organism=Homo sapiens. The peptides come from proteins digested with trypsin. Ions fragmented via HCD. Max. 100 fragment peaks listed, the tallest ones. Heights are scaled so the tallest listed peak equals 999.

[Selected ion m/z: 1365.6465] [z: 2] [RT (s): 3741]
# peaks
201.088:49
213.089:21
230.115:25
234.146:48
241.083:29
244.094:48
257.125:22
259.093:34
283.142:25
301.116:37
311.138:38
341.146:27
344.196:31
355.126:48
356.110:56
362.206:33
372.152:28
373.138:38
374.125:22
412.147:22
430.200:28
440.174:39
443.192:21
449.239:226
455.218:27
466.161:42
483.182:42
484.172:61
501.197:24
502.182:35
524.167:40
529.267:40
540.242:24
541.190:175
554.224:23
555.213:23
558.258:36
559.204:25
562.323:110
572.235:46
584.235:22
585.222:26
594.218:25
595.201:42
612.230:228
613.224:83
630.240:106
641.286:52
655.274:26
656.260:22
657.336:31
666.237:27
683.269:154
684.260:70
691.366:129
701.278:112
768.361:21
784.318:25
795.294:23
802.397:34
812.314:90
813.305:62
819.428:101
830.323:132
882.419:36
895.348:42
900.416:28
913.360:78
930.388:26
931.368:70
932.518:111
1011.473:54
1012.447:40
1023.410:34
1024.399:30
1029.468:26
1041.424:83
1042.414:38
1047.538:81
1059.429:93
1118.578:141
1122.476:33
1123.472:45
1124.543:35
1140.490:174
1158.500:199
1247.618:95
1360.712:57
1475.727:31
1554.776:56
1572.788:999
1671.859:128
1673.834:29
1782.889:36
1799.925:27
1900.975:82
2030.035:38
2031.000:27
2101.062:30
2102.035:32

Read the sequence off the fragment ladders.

The precursor ion at m/z 1365.6465 carries charge 2+, so its neutral mass is 2729.278 Da.

y ions in order from the C-terminus, measured from water plus a proton (19.018):
y2 234.146: +215.128 = a gap that fits K + S (order open)
y3 362.206: +128.060 = Q
y4 449.239: +87.033 = S
y5 562.323: +113.084 = L/I
y6 691.366: +129.043 = E
y7 819.428: +128.062 = Q
y8 932.518: +113.090 = L/I
y9 1047.538: +115.020 = D
y10 1118.578: +71.040 = A
y11 1247.618: +129.040 = E
y12 1360.712: +113.094 = L/I
y13 1475.727: +115.015 = D
y14 1572.788: +97.061 = P
y15 1671.859: +99.071 = V
y16 1799.925: +128.066 = Q
y17 1900.975: +101.050 = T
y19 2101.062: +200.087 = a gap that fits A + E (order open)
End of the y ladder to MH+: 629.22 = an unread stretch

b ions read from the N-terminal end; the starting point is a proton (1.007):
b2 259.093: +258.086 = tentatively E + E
b3 374.125: +115.032 = D
b4 502.182: +128.057 = Q
b5 559.204: +57.022 = G
b6 630.240: +71.036 = A
b7 701.278: +71.038 = A
b8 830.323: +129.045 = E
b9 931.368: +101.045 = T
b10 1059.429: +128.061 = Q
b11 1158.500: +99.071 = V

Reading, N- to C-terminus: {258.086}DQGAAETQVPDLEADLQELSQ{215.128} (unresolved stretches are given as masses). L is written for L/I.

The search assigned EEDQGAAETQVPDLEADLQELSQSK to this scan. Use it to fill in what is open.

258.086 = EE (calculated 258.085)
215.128 = SK (calculated 215.127)
Total: 2729.252 Da calculated, 2729.278 Da from the precursor.

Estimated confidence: very strong
Fragment matches:
201.088 internal AE
213.089 internal PD
230.115 internal TQ
234.146 y2
241.083 b2-H2O
244.094 internal DQ
257.125 internal QGA
259.093 b2
301.116 internal DQG
344.196 y3-H2O
355.126 internal EDQ-H2O
356.110 b3-H2O
362.206 y3
372.152 internal DQGA
373.138 internal EDQ
374.125 b3
430.200 internal AETQ
449.239 y4
455.218 internal PDLE
484.172 b4-H2O
502.182 b4
541.190 b5-H2O
559.204 b5
562.323 y5
612.230 b6-H2O
630.240 b6
641.286 internal PDLEAD
683.269 b7-H2O
684.260 b7-NH3
691.366 y6
701.278 b7
802.397 y7-NH3
812.314 b8-H2O
813.305 b8-NH3
819.428 y7
830.323 b8
913.360 b9-H2O
931.368 b9
932.518 y8
1041.424 b10-H2O
1042.414 b10-NH3
1047.538 y9
1059.429 b10
1118.578 y10
1140.490 b11-H2O
1158.500 b11
1247.618 y11
1360.712 y12
1475.727 y13
1554.776 y14-H2O
1572.788 y14
1671.859 y15
1782.889 y16-NH3
1799.925 y16
1900.975 y17
2101.062 y19